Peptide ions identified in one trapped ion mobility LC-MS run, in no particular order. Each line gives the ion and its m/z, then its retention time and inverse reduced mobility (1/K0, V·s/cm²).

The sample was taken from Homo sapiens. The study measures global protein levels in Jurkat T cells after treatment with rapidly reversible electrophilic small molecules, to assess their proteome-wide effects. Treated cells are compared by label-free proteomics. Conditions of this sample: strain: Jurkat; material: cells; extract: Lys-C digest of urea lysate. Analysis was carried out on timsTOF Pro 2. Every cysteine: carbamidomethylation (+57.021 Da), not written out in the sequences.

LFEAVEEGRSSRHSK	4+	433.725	18.9	0.718
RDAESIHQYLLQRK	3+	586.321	22.8	0.827
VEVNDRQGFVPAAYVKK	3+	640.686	26.4	0.906
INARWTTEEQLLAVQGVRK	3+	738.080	31.9	0.958
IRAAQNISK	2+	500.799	14.0	0.798
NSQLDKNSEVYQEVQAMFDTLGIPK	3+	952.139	51.1	1.135
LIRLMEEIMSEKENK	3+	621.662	35.4	0.862
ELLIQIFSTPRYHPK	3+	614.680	38.2	0.840
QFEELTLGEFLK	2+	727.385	45.4	0.991
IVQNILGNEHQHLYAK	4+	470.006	26.0	0.758
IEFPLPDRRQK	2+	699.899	27.0	0.965
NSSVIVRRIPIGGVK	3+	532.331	26.3	0.822
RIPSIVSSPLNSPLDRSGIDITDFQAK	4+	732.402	39.9	0.990
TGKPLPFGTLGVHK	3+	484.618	27.6	0.807
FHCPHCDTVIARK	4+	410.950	17.5	0.708
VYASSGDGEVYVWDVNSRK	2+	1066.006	31.3	1.190
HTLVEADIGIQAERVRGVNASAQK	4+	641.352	28.0	0.909
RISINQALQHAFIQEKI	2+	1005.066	36.4	1.159
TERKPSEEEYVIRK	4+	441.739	17.2	0.716
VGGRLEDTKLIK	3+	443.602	21.9	0.735
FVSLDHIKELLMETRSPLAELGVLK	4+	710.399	50.2	0.927
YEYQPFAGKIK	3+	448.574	27.5	0.765
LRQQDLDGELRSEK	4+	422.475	21.5	0.719
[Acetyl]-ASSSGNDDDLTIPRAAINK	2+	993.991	30.8	1.141
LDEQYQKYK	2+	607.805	18.5	0.896
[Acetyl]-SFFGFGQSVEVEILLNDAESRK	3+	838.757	55.1	1.039
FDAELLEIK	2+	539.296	37.9	0.846